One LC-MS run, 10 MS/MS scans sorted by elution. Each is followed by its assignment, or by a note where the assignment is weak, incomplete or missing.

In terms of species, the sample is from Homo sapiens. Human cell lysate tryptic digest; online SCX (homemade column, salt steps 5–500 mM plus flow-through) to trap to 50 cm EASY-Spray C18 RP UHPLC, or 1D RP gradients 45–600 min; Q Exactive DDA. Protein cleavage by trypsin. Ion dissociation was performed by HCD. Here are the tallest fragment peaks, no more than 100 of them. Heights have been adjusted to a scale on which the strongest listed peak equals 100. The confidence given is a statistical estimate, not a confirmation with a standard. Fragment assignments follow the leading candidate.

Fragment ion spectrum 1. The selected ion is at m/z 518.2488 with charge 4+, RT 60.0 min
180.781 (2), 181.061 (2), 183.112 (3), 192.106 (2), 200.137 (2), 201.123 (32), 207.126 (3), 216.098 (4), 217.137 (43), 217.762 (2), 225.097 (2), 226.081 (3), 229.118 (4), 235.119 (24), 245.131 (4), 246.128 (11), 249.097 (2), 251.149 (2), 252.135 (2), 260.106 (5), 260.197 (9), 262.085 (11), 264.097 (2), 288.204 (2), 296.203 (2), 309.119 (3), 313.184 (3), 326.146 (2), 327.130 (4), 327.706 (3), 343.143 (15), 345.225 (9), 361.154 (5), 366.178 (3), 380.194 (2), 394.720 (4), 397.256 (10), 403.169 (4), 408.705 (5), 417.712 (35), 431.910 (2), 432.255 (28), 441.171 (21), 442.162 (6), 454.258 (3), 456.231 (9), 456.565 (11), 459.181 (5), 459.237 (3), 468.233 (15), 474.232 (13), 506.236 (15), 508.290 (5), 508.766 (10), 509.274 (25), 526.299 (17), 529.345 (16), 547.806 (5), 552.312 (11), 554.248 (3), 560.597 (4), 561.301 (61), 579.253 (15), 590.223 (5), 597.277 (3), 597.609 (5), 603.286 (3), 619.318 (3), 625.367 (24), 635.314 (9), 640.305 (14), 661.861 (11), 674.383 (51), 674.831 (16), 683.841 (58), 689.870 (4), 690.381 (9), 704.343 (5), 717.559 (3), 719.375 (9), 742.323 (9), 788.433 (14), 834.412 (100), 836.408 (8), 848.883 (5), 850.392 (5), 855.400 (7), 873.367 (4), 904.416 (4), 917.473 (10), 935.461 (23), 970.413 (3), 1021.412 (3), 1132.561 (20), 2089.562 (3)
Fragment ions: 260.197 y2 +LK, 397.256 y3 +H, 526.299 y4 +E, 625.367 y5 +V, 313.184 y5^2, 788.433 y6 +Y, 394.720 y6^2, 917.473 y7 +E, 459.237 y7^2, 1132.561 y9 +SQ, 635.314 y10^2 +H, 683.841 y11^2 +P, 456.231 y11^3, 245.131 b2 +IM, 508.290 y4-18, 509.274 y4-17, 674.831 y11-18^2, 904.416 y15-18^2, 217.137 a2, 366.178 int. VEH, 380.194 int. EHL, 579.253 int. PHSQE, 456.565 y11^3 M+1
Likeliest peptide: IMQN(deam)TDPHSQEYVEHLK (confidence 45%); IMQNTDPHSQEYVEHLK at M+1 (confidence 30%); IMQ(deam)NTDPHSQEYVEHLK (confidence 20%)

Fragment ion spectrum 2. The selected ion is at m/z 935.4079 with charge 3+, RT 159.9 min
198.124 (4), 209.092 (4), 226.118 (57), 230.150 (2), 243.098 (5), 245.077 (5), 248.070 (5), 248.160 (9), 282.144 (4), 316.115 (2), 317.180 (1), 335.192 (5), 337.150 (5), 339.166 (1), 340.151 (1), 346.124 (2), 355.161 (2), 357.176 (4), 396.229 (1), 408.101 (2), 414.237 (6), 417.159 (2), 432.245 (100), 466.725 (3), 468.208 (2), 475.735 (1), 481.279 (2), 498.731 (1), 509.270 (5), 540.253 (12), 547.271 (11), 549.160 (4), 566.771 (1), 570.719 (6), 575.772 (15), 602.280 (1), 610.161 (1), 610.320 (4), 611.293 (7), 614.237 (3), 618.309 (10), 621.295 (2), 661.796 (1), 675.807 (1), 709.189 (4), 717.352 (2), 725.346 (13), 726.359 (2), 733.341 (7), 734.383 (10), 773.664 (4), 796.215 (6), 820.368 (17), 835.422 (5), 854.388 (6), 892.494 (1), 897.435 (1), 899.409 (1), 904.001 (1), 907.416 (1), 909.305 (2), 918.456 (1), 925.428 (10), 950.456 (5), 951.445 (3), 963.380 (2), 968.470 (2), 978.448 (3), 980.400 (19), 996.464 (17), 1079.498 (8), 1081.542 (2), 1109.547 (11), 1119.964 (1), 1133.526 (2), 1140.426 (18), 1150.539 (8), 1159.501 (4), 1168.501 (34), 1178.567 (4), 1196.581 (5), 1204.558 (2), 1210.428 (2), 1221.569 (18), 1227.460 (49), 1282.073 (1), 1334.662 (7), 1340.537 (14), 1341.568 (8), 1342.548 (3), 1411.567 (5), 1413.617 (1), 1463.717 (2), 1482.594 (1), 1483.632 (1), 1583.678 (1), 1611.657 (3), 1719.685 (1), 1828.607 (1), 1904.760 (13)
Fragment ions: 248.160 y2 +TK, 335.192 y3 +S, 432.245 y4 +P, 547.271 y5 +D, 618.309 y6 +A, 733.341 y7 +D, 820.368 y8 +S, 980.400 y9 +C(cam), 1140.426 y10 +C(cam), 570.719 y10^2, 1227.460 y11 +S, 614.237 y11^2, 1340.537 y12 +L, 1411.567 y13 +A, 1611.657 y15 +EA, 1119.964 y22^2, 1168.501 y23^2 +P, 230.150 y2-18, 317.180 y3-18, 414.237 y4-18, 963.380 y9-17, 1210.428 y11-17, 1159.501 y23-18^2, 198.124 int. PQ-28, 226.118 int. PQ, 245.077 int. DE, 248.070 int. SC(cam), 282.144 int. PPS, 316.115 int. DEA, 337.150 int. EPQ-18, 339.166 int. PPSG, 346.124 int. TDE, 355.161 int. EPQ, 408.101 int. SC(cam)C(cam), 417.159 int. TDEA, 509.270 int. PPSGGL
Likeliest peptide: (carb)-AEPQPPSGGLTDEAALSC(cam)C(cam)SDADPSTK (confidence 99%)
Monoisotopic mass: 2803.1913 Da
Bond coverage: 15 of 26

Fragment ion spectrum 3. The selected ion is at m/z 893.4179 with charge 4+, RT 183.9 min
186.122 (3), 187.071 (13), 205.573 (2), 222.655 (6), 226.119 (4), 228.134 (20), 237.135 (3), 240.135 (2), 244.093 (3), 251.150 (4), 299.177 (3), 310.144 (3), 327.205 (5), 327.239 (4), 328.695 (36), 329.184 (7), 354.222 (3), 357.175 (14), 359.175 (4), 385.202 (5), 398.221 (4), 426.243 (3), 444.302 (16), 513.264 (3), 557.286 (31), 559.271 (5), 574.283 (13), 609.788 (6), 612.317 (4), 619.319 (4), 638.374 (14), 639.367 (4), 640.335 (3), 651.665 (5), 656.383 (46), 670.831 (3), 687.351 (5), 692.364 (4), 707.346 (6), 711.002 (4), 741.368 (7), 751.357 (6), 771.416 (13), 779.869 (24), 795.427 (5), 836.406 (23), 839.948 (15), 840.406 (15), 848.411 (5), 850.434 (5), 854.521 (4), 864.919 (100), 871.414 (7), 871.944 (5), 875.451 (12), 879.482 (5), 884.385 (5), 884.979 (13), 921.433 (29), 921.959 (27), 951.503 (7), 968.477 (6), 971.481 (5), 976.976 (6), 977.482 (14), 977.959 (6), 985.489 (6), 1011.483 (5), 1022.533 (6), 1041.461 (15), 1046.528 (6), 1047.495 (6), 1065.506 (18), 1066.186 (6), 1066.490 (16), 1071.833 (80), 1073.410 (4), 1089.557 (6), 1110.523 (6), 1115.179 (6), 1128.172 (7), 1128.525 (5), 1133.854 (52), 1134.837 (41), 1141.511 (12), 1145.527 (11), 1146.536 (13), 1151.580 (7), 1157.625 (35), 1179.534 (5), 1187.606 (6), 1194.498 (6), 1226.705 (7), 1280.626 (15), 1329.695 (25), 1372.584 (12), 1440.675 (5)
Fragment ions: 444.302 y3 +LRR, 222.655 y3^2, 656.383 y5 +PD, 328.695 y5^2, 771.416 y6 +D, 985.489 y8 +VD, 557.286 y9^2 +Q, 751.357 y12^2 +LC(cam)D, 779.869 y13^2 +G, 836.406 y14^2 +L, 864.919 y15^2 +G, 1065.506 y18^2 +C(cam)QL, 1145.527 y19^2 +C(cam), 1071.833 y27^3, 1133.854 y29^3 +GE, 228.134 b3 +AVG, 357.175 b4 +E, 741.368 b7 +PMR, 951.503 b9 +PL, 1022.533 b10 +A, 1151.580 b11 +E, 1280.626 b12 +E, 1440.675 b13 +C(cam), 921.433 b16^2 +C(cam)QL, 638.374 y5-18, 639.367 y5-17, 968.477 y8-17, 976.976 y17-17^2, 329.184 a4, 187.071 int. GE, 244.093 int. DQ, 385.202 int. PMR, 977.482 y17-17^2 M+1
Likeliest peptide: AVGEPMRPLAEEC(cam)C(cam)QLGLGLC(cam)DQVDDPDLRR at M+1 (confidence 90%)
Monoisotopic mass: 3568.6531 Da
Bond coverage: 18 of 30

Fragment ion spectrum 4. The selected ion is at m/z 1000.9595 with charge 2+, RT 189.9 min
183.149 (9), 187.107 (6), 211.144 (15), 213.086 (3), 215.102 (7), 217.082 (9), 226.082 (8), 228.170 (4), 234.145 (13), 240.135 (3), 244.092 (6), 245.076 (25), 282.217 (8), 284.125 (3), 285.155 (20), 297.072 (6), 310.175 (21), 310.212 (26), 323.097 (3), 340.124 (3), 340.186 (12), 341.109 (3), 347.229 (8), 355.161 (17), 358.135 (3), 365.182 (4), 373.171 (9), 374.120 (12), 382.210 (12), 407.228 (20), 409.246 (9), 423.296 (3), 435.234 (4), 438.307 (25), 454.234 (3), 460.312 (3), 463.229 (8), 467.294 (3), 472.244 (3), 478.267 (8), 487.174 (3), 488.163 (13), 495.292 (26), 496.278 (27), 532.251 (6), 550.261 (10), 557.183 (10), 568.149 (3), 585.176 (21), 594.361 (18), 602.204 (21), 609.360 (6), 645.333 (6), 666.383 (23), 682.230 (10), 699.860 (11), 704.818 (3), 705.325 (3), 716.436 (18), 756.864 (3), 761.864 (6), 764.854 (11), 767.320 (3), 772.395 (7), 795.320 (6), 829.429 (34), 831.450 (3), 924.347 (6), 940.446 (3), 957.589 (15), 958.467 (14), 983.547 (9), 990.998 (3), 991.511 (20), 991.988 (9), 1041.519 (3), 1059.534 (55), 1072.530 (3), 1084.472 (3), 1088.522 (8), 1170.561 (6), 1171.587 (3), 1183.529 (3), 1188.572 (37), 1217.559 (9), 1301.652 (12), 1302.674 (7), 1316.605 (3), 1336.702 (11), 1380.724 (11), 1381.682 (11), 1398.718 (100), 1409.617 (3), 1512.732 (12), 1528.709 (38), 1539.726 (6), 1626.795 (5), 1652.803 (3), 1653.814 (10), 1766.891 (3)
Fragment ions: 310.175 y2 +YK, 409.246 y3 +V, 496.278 y4 +S, 609.360 y5 +L, 666.383 y6 +G, 829.429 y7 +Y, 1059.534 y9 +TE, 1188.572 y10 +E, 1301.652 y11 +L, 1398.718 y12 +P, 699.860 y12^2, 1512.732 y13 +N, 1626.795 y14 +N, 245.076 b2 +DE, 374.120 b3 +E, 488.163 b4 +N, 602.204 b5 +N, 478.267 y4-18, 1041.519 y9-18, 1170.561 y10-18, 1380.724 y12-18, 1381.682 y12-17, 585.176 b5-17, 682.230 b6-17, 795.320 b7-17, 924.347 b8-17, 217.082 a2, 183.149 int. PL-28, 187.107 int. SV, 211.144 int. PL, 226.082 int. EN-18, 244.092 int. EN, 340.124 int. ENN-18, 340.186 int. PLE, 358.135 int. ENN, 487.174 int. EENN
Likeliest peptide: DEENNPLETEYGLSVYK at M+1 (confidence 90%)
Monoisotopic mass: 1998.9058 Da
Bond coverage: 13 of 16

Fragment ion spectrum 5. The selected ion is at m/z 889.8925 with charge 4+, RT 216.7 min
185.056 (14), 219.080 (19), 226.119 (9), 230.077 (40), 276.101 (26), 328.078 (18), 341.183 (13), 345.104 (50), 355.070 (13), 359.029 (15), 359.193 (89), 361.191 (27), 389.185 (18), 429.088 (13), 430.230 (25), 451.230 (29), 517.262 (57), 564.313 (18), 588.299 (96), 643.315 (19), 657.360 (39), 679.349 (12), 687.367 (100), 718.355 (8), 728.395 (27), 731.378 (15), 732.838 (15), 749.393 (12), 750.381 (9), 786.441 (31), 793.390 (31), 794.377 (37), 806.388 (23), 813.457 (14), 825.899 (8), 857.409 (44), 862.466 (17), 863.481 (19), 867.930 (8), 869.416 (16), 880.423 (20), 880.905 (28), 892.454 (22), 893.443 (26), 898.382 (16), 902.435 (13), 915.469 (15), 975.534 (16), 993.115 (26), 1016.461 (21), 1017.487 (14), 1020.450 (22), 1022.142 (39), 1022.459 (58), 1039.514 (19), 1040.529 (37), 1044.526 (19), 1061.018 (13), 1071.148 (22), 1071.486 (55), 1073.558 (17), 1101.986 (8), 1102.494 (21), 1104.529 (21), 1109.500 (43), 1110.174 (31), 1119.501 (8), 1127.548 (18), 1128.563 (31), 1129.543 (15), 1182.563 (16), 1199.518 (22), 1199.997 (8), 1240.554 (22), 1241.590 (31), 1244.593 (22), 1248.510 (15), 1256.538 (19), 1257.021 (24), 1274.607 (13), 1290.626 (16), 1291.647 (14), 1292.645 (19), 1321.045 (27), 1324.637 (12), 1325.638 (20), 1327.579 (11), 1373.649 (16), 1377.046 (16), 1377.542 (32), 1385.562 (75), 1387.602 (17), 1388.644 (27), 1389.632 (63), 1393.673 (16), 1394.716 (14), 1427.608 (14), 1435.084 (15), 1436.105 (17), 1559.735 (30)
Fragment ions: 359.193 y3 +PDK, 430.230 y4 +A, 517.262 y5 +S, 588.299 y6 +A, 687.367 y7 +V, 786.441 y8 +V, 915.469 y9 +E, 1044.526 y10 +E, 1101.986 y19^2, 993.115 y25^3, 1022.142 y26^3 +S, 1071.148 y27^3 +F, 1109.500 y28^3 +D, 230.077 b2 +DN, 345.104 b3 +D, 898.382 b7, 1256.538 b20^2, 1321.045 b21^2 +E, 1385.562 b22^2 +E, 1435.084 b23^2 +V, 341.183 y3-18, 328.078 b3-17, 1377.046 b22-17^2, 1071.486 y27^3 M+1, 1102.494 y19^2 M+1, 1377.542 b22-17^2 M+1
Likeliest peptide: DNDFSYRPNMIC(cam)NFLHENEDEEVVASAPDK at M+1 (confidence 85%)
Monoisotopic mass: 3554.5355 Da
Bond coverage: 14 of 29

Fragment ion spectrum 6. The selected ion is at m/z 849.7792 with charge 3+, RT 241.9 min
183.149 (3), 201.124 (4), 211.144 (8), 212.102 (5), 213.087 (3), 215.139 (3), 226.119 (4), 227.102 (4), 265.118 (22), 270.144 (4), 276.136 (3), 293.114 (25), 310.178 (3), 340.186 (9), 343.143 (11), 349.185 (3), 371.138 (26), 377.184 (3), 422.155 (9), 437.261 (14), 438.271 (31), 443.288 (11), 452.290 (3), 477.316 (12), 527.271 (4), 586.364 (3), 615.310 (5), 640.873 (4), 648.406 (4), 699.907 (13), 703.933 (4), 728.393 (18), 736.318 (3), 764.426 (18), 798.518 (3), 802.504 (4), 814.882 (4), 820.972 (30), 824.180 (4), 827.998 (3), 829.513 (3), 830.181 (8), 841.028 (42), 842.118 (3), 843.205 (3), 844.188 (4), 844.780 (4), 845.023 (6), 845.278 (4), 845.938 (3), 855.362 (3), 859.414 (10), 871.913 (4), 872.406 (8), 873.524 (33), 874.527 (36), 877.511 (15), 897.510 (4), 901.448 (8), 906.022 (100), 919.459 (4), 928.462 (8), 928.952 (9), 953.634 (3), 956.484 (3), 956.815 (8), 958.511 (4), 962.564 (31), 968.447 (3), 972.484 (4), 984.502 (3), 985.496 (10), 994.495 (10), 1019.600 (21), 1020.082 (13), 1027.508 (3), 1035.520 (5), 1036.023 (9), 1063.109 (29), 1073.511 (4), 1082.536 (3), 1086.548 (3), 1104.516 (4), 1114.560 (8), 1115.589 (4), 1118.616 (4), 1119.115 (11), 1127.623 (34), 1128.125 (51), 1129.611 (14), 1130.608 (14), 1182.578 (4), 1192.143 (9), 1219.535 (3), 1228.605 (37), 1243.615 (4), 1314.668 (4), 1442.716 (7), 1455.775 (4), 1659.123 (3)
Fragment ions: 953.634 y8, 477.316 y8^2, 699.907 y13^2, 764.426 y14^2 +E, 820.972 y15^2 +L, 877.511 y16^2 +L, 906.022 y17^2 +G, 962.564 y18^2 +L, 1063.109 y20^2 +SN, 1127.623 y21^2 +E, 1192.143 y22^2 +E, 293.114 b2 +YE, 422.155 b3 +E, 736.318 b6 +SNL, 897.510 y17-17^2, 1118.616 y21-18^2, 1119.115 y21-17^2, 265.118 a2, 1128.125 y21^2 M+1
Likeliest peptide: YEESNLGLLESSVGDSRLPLVLR at M+1 (confidence 90%)
Monoisotopic mass: 2545.3388 Da
Bond coverage: 10 of 22

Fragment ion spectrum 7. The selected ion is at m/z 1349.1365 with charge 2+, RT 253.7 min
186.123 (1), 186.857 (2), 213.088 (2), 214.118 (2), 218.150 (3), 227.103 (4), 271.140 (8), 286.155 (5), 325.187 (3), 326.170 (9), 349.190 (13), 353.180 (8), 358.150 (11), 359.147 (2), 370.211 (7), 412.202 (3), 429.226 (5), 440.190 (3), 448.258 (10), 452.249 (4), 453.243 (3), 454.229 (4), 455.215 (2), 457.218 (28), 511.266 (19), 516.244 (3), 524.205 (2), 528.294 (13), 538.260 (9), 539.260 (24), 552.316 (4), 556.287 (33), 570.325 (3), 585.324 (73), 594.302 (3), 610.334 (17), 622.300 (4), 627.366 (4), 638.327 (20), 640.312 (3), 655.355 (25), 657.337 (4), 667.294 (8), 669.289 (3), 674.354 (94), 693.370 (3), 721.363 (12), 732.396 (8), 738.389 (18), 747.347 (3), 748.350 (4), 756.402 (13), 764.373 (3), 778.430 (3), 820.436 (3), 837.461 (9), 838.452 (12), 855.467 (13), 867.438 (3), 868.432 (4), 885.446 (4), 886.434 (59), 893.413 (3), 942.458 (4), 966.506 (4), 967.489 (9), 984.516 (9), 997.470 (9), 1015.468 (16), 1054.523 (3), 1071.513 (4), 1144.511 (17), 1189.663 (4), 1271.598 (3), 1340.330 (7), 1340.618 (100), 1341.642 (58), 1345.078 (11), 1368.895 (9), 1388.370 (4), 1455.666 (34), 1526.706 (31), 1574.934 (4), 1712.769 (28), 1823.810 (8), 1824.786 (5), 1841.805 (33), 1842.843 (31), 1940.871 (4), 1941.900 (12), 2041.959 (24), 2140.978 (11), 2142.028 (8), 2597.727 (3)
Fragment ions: 218.150 y2 +AK, 349.190 y3 +M, 448.258 y4 +V, 674.354 y6 +PE, 886.434 y8 +PD, 1015.468 y9 +E, 1144.511 y10 +E, 1340.618 y12 +PV, 1455.666 y13 +D, 1526.706 y14 +A, 1712.769 y15 +W, 1841.805 y16 +E, 1940.871 y17 +V, 2041.959 y18 +T, 2140.978 y19 +V, 286.155 b2 +VW, 457.218 b4 +GN, 556.287 b5 +V, 655.355 b6 +V, 756.402 b7 +T, 855.467 b8 +V, 984.516 b9 +E, 657.337 y6-17, 868.432 y8-18, 997.470 y9-18, 1823.810 y16-18, 1824.786 y16-17, 440.190 b4-17, 539.260 b5-17, 638.327 b6-17, 738.389 b7-18, 837.461 b8-18, 838.452 b8-17, 966.506 b9-18, 967.489 b9-17, 429.226 a4, 528.294 a5, 186.123 int. NV-28, 213.088 int. DP, 214.118 int. NV, 227.103 int. EP, 271.140 int. GNV, 326.170 int. PVE, 358.150 int. WGN, 370.211 int. GNVV, 455.215 int. PVEE, 516.244 int. TVEW, 667.294 int. PVEEPD, 669.289 int. PDPEVM
Likeliest peptide: VWGNVVTVEWADPVEEPDPEVMAK at M+1 (confidence 90%)
Monoisotopic mass: 2695.2840 Da
Bond coverage: 17 of 23

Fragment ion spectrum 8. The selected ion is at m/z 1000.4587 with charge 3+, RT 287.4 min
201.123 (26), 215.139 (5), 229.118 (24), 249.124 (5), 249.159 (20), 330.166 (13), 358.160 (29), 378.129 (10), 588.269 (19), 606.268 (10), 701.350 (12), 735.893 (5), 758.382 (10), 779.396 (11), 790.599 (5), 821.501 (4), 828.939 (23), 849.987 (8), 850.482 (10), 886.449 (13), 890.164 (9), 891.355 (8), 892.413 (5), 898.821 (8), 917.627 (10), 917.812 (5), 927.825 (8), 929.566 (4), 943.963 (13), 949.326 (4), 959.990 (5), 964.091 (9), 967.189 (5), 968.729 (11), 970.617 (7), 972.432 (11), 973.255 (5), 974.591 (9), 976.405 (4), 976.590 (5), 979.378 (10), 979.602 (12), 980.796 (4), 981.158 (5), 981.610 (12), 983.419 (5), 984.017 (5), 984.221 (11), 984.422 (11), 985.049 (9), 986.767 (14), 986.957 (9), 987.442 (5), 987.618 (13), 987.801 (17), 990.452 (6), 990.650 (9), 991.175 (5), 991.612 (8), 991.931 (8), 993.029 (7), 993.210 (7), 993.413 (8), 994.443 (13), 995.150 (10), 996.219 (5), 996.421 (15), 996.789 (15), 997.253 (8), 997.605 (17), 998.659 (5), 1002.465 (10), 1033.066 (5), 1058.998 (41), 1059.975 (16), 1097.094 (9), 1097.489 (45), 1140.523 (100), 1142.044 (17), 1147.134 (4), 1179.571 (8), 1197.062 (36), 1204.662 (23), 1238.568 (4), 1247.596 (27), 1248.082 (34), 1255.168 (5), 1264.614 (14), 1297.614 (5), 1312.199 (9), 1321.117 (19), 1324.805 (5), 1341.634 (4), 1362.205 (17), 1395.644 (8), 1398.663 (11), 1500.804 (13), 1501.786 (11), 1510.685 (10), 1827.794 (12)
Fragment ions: 735.893 y12^2, 779.396 y13^2 +S, 828.939 y14^2 +V, 886.449 y15^2 +D, 943.963 y16^2 +D, 1058.998 y18^2 +DD, 1140.523 y19^2 +Y, 1197.062 y20^2 +I, 1247.596 y21^2 +T, 1321.117 y22^2 +F, 229.118 b2 +DL, 358.160 b3 +E, 606.268 b5 +FT, 1238.568 y21-18^2, 588.269 b5-18, 701.350 b6-18, 201.123 a2, 330.166 a3
Likeliest peptide: DLEFTIYDDDDVSPFLEGLEERPQR at M+1 (confidence 90%)
Monoisotopic mass: 2997.3880 Da
Bond coverage: 11 of 24

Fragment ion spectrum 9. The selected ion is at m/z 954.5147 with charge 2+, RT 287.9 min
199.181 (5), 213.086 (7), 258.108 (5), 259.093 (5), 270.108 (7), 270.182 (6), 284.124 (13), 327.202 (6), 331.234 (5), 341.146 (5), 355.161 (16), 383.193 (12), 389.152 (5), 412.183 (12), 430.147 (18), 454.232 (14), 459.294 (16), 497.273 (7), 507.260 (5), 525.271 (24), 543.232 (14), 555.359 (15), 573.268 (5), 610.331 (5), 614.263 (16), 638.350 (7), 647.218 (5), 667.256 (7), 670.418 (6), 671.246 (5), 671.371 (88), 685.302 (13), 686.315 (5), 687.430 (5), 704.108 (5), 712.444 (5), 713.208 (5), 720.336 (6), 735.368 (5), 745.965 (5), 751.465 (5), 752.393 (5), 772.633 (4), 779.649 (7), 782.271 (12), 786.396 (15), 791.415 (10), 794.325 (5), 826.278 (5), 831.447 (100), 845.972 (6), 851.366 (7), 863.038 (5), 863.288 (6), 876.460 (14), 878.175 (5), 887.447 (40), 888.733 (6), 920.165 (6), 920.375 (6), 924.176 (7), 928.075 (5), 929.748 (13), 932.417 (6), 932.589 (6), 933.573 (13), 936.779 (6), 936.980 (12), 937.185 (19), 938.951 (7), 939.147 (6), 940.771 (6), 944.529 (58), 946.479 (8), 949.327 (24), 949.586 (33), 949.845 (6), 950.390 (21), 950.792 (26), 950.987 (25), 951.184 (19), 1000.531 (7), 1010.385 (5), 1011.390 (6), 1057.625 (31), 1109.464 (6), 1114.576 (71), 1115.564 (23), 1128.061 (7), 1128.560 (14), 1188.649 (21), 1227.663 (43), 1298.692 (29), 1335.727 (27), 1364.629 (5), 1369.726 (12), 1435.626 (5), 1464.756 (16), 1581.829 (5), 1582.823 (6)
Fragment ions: 331.234 y3 +LAK, 459.294 y5 +GA, 671.371 y7 +PD, 786.396 y8 +D, 887.447 y9 +T, 1000.531 y10 +L, 1114.576 y11 +N, 1227.663 y12 +I, 1298.692 y13 +A, 1369.726 y14 +A, 1581.829 y16 +PD, 791.415 y16^2, 876.460 y18^2 +LG, 270.182 b2 +(carb)-LL, 327.202 b3 +G, 610.331 b6 +PDA, 258.108 int. DAA, 270.108 int. GPD, 284.124 int. PDA, 341.146 int. GPDA, 355.161 int. PDAA, 383.193 int. LGPD, 454.232 int. PDGAL, 525.271 int. PDGALA, 1582.823 y16 M+1
Likeliest peptide: (carb)-LLGPDAAINLTDPDGALAK (confidence 99%)
Monoisotopic mass: 1907.0000 Da
Bond coverage: 13 of 18

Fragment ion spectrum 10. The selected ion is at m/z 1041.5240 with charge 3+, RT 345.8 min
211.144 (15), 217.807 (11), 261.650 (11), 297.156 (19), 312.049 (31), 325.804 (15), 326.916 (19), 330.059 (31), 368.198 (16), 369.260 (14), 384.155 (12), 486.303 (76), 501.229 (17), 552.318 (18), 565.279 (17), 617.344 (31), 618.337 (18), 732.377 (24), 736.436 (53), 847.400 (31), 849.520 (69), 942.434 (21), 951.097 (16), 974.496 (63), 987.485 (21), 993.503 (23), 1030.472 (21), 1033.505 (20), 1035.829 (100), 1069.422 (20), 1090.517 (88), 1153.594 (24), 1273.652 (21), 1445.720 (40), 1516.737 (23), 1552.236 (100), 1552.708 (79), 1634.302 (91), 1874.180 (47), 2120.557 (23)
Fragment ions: 486.303 y4, 617.344 y5 +M, 732.377 y6 +D, 974.496 y8 +EL, 1273.652 y10 +WL, 1445.720 y12 +GD, 1516.737 y13 +A, 552.318 b6, 736.436 b8 +AL, 849.520 b9 +I, 1035.829 parent-17^3, 297.156 int. APQ
Likeliest peptide: ALAPQAALIPEEEC(cam)LAGDWLELDMPLTR (confidence 90%)
Monoisotopic mass: 3121.5464 Da
Bond coverage: 10 of 27